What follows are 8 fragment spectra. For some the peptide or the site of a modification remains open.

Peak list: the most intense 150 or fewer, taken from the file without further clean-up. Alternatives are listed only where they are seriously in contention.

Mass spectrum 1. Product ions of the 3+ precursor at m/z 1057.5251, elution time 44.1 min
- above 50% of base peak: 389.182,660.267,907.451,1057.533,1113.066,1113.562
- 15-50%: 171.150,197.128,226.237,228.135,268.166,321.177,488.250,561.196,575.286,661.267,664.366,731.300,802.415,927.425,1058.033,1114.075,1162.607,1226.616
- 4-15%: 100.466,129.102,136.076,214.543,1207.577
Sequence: LTAPSC[Carbamidomethyl]SEVPLQGYQQALEASM[Oxidation]KPFVSSK at M+1, 0.60; alternatively other, 0.40
Assigned peaks: 1113.07 (y(20)(2+)); 1113.56 (y(20)(2+)+i); 660.27 (internal PSC[Carbamidomethyl]SEV); 664.37 (y(6)); 197.13 (b(2)-18); 561.20 (internal PSC[Carbamidomethyl]SE); 321.18 (y(3)); 268.17 (b(3)-18); 927.43 (b(9)-18); 661.27 (internal PSC[Carbamidomethyl]SEV+i); 1162.61 (y(21)(2+)); 1226.62 (y(11)); 129.10 (y(1)-18); 136.08 (immonium Y)

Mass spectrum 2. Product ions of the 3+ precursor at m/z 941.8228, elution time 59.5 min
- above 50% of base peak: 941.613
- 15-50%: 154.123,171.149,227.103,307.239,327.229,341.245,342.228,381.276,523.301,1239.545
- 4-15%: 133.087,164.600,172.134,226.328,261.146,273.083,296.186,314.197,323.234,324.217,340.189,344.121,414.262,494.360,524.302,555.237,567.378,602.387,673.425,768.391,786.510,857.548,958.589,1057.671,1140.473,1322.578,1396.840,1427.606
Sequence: [Carbamyl]-NDANPETHAFVTSPEIVTALAIAGTLK, 0.35; alternatively other, 0.65
Assigned peaks: 1239.55 (b(11)); 958.59 (y(10)); 1140.47 (b(10)); 602.39 (y(6)); 273.08 (b(2)); 673.43 (y(7)); 340.19 (internal PEI); 1322.58 (b(12)-18); 786.51 (y(8)); 1057.67 (y(11)); 1396.84 (y(14)); 1427.61 (b(13)); 344.12 (b(3)); 857.55 (y(9))

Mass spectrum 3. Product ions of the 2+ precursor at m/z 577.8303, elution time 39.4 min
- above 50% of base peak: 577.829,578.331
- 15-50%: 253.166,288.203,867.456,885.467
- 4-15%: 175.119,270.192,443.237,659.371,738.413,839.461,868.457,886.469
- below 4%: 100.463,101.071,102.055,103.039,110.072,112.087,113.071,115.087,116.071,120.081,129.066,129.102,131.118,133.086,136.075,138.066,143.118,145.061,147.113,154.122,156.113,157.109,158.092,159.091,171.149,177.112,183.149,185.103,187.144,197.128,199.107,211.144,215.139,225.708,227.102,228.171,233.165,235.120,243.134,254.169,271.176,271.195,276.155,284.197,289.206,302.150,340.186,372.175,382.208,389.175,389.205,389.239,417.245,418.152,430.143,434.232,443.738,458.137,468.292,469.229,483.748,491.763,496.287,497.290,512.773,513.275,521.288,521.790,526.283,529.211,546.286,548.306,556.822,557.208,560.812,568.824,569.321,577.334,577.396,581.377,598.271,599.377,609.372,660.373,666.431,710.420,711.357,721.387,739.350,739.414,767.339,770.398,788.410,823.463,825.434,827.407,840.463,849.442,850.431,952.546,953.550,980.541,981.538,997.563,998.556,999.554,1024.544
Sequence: LRPELEELR, 0.99
Assigned peaks: 577.83 (p(2+)); 578.33 (p(2+)+i); 885.47 (y(7)); 253.17 (b(2)-17); 288.20 (y(2)); 867.46 (b(7)); 886.47 (y(7)+i); 270.19 (b(2)); 175.12 (y(1)); 868.46 (b(7)+i); 839.46 (a(7)); 738.41 (b(6)); 659.37 (y(5)); 443.24 (y(7)(2+)); 158.09 (y(1)-17); 496.29 (b(4)); 980.54 (b(8)); 417.25 (y(3)); 952.55 (a(8)); 443.74 (y(7)(2+)+i); 840.46 (a(7)+i); 271.18 (y(2)-17); 788.41 (y(6)); 254.17 (b(2)-17+i); 512.77 (y(8)-17(2+)); 227.10 (internal PE); 739.41 (b(6)+i); 289.21 (y(2)+i); 112.09 (immonium R-17); 660.37 (y(5)+i); 981.54 (b(8)+i); 609.37 (b(5)); 710.42 (a(6)); 102.06 (immonium E); 546.29 (y(4)); 1024.54 (y(8)-17); 521.29 (y(8)(2+)); 340.19 (internal PEL); 568.82 (p-18(2+)); 598.27 (internal PELEE); 199.11 (internal PE-28); 513.28 (y(8)-17(2+)+i); 434.23 (b(7)(2+)); 953.55 (a(8)+i); 469.23 (internal PELE); 569.32 (p-18(2+)+i); 271.20 (b(2)+i); 243.13 (internal EL); 468.29 (a(4)); 521.79 (y(8)(2+)+i); 215.14 (internal EL-28); 497.29 (b(4)+i); 711.36 (internal PELEEL); 850.43 (b(7)-17); 157.11 (y(1)-18); 372.18 (internal ELE); 581.38 (a(5)); 721.39 (b(6)-17); 849.44 (b(7)-18); 770.40 (y(6)-18)

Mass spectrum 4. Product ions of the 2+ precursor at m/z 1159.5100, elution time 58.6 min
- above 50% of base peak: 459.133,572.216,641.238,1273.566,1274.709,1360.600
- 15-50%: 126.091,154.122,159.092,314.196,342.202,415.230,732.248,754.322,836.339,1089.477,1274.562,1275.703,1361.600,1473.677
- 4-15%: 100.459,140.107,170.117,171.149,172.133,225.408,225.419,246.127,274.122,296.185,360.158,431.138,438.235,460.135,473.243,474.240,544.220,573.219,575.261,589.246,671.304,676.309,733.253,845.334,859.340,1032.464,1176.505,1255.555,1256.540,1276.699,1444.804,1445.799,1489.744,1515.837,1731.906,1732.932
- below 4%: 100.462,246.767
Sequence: C[Pyro-carbamidomethyl]EWLC[Carbamidomethyl]LLSPSGPVC[Carbamidomethyl]TC[Carbamidomethyl]PNGK, 0.70; alternatively other, 0.30
Assigned peaks: 1273.57 (y(12)); 459.13 (b(3)); 572.22 (b(4)); 1360.60 (y(13)); 732.25 (b(5)); 159.09 (immonium W); 1274.56 (y(12)+i); 415.23 (y(4)); 1473.68 (y(14)); 836.34 (y(7)); 1089.48 (y(10)); 1361.60 (y(13)+i); 573.22 (b(4)+i); 274.12 (internal LC[Carbamidomethyl]); 676.31 (y(6)); 544.22 (a(4)); 845.33 (b(6)); 575.26 (y(5)); 431.14 (a(3)); 1256.54 (y(12)-17); 1176.51 (y(11)); 474.24 (internal C[Carbamidomethyl]LLS); 438.24 (internal PSGPV); 460.14 (b(3)+i); 1032.46 (y(9)); 1255.56 (y(12)-18); 589.25 (internal EWLC[Carbamidomethyl]); 246.13 (internal LC[Carbamidomethyl]-28); 733.25 (b(5)+i)

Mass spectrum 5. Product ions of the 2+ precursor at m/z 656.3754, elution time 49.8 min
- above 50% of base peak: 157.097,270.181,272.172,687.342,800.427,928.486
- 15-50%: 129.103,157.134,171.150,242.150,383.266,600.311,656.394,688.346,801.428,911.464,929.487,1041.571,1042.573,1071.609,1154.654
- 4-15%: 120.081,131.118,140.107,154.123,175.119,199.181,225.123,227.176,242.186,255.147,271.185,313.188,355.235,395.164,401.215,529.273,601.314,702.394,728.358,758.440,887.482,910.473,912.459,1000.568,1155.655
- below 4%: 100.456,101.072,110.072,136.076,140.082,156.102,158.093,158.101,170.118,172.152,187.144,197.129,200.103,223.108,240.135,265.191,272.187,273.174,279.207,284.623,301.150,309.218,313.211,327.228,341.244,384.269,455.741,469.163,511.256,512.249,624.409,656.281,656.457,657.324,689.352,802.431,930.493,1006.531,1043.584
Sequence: GVLLRWWQPR at M+1, 0.60; alternatively GVLLWRWQPR at M+1, 0.15; alternatively other, 0.25
The order of two neighbouring residues is in doubt.
Assigned peaks under the best match: 270.18 (b(3)); 157.10 (b(2)); 928.49 (y(6)); 272.17 (y(2)); 129.10 (a(2)); 1041.57 (y(7)); 929.49 (y(6)+i); 383.27 (b(4)); 1042.57 (y(7)+i); 911.46 (y(6)-17); 1154.65 (y(8)); 199.18 (internal LL-28); 227.18 (internal LL); 255.15 (y(2)-17); 175.12 (y(1)); 271.19 (b(3)+i); 242.19 (a(3)); 1155.66 (y(8)+i); 912.46 (y(6)-17+i); 101.07 (immonium Q); 930.49 (y(6)+2i); 273.17 (y(2)+i); 384.27 (b(4)+i); 1043.58 (y(7)+2i); 272.19 (b(3)+2i); 158.10 (b(2)+i); 657.32 (internal RWWQ); 158.09 (y(1)-17)

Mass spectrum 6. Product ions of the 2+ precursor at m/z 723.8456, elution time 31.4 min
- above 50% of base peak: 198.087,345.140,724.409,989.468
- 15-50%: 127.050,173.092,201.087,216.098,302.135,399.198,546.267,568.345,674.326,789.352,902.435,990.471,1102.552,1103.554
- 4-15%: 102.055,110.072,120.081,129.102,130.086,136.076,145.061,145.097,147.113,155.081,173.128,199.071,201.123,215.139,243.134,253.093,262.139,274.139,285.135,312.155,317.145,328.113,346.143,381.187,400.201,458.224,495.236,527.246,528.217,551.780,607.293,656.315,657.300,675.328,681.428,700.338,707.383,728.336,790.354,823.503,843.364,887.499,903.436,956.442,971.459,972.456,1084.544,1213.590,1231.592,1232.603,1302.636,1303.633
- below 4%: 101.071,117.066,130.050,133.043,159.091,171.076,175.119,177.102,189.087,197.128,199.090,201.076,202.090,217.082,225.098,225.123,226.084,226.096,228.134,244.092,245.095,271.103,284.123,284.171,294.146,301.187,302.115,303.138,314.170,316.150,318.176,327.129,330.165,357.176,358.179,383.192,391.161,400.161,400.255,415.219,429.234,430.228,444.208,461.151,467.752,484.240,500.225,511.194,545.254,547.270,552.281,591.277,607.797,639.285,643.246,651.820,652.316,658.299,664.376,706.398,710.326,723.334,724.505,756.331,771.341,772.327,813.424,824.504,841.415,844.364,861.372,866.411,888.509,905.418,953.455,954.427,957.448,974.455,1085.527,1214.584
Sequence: [Carbamyl]-TAELSLDQFHDK, 0.90
Assigned peaks: 989.47 (y(8)); 198.09 (b(2)-18); 345.14 (b(3)); 1102.55 (y(9)); 399.20 (y(3)); 990.47 (y(8)+i); 789.35 (y(6)); 201.09 (internal AE); 902.44 (y(7)); 173.09 (internal AE-28); 674.33 (y(5)); 216.10 (b(2)); 1103.55 (y(9)+i); 546.27 (y(4)); 262.14 (y(2)); 253.09 (internal HD); 657.30 (y(5)-17); 1231.59 (y(10)); 110.07 (immonium H); 317.15 (a(3)); 790.35 (y(6)+i); 145.06 (b(1)); 903.44 (y(7)+i); 458.22 (b(4)); 215.14 (internal EL-28); 971.46 (y(8)-18); 201.12 (internal LS); 147.11 (y(1)); 102.06 (immonium E); 1084.54 (y(9)-18); 1232.60 (y(10)+i); 1302.64 (y(11)); 129.10 (y(1)-18); 528.22 (internal DQFH); 312.16 (internal ELS-18); 495.24 (y(8)(2+)); 527.25 (b(5)-18); 381.19 (y(3)-18); 400.20 (y(3)+i); 285.14 (internal FH); 243.13 (internal EL); 1213.59 (y(10)-18); 972.46 (y(8)-18+i); 173.13 (internal LS-28); 656.32 (y(5)-18); 130.09 (y(1)-17); 346.14 (b(3)+i); 1303.63 (y(11)+i); 551.78 (y(9)(2+)); 607.29 (y(10)-18(2+)); 675.33 (y(5)+i); 120.08 (immonium F); 199.09 (b(2)-18+i); 314.17 (internal AEL); 651.82 (y(11)(2+)); 772.33 (y(6)-17); 327.13 (b(3)-18); 400.16 (internal FHD); 101.07 (immonium Q); 117.07 (a(1)); 607.80 (y(10)-18(2+)+i); 1085.53 (y(9)-17); 225.10 (internal HD-28); 429.23 (internal LSLD); 552.28 (y(9)(2+)+i); 652.32 (y(11)(2+)+i); 316.15 (internal SLD); 444.21 (internal SLDQ); 1214.58 (y(10)-18+i); 658.30 (y(5)-17+i); 547.27 (y(4)+i); 202.09 (internal AE+i); 545.25 (b(5)); 244.09 (internal DQ); 771.34 (y(6)-18); 330.17 (internal ELS); 357.18 (internal LDQ); 225.12 (internal EL-18); 430.23 (a(4)); 391.16 (internal DQF)

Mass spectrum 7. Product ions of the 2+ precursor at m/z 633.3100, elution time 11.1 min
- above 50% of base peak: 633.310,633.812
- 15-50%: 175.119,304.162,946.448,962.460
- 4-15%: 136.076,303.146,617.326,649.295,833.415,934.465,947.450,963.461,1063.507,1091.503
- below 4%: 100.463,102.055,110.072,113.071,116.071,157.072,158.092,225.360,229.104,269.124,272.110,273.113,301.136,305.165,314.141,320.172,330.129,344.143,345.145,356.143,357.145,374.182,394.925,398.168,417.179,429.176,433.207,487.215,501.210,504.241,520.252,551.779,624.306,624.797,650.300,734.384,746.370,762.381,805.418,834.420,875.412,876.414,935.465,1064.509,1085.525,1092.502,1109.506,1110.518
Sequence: no peptide assigned

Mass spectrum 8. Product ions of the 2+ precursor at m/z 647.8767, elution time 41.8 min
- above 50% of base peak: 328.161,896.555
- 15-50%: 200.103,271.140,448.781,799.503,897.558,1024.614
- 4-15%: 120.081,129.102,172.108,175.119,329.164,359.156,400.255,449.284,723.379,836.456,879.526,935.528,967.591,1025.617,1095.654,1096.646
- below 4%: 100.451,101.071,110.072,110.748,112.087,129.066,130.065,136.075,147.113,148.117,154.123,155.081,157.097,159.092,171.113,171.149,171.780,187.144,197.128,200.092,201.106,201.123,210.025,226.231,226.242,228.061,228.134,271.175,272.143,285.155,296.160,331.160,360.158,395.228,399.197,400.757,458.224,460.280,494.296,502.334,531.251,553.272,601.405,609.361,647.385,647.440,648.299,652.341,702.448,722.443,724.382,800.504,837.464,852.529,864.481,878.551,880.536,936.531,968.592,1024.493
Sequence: [Carbamyl]-GVAGAPPTVTLLR, 0.90
Assigned peaks: 896.56 (y(8)); 328.16 (b(4)); 271.14 (b(3)); 200.10 (b(2)); 897.56 (y(8)+i); 1024.61 (y(10)); 448.78 (y(8)(2+)); 799.50 (y(7)); 1025.62 (y(10)+i); 449.28 (y(8)(2+)+i); 1095.65 (y(11)); 175.12 (y(1)); 879.53 (y(8)-17); 172.11 (a(2)); 967.59 (y(9)); 400.26 (y(7)(2+)); 329.16 (b(4)+i); 502.33 (y(4)); 968.59 (y(9)+i); 800.50 (y(7)+i); 702.45 (y(6)); 601.41 (y(5)); 228.13 (internal VAG); 880.54 (y(8)-17+i); 395.23 (internal PPTV); 878.55 (y(8)-18); 400.76 (y(7)(2+)+i); 201.11 (b(2)+i); 201.12 (internal TV); 399.20 (b(5)); 609.36 (internal PPTVTL); 296.16 (internal PPT); 171.11 (internal VA); 272.14 (b(3)+i); 271.18 (y(2)-17); 112.09 (immonium R-17); 101.07 (internal AG-28); 129.07 (internal AG)

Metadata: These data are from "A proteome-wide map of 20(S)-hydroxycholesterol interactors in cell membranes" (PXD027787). This sample is of Mus musculus origin. The sample: strain: NIH3T3; material: cell lysate; extract: biotinylated 20(S)-hydroxycholesterol probe pulldown. Protein digestion was performed with trypsin. Precursor fragmentation: HCD.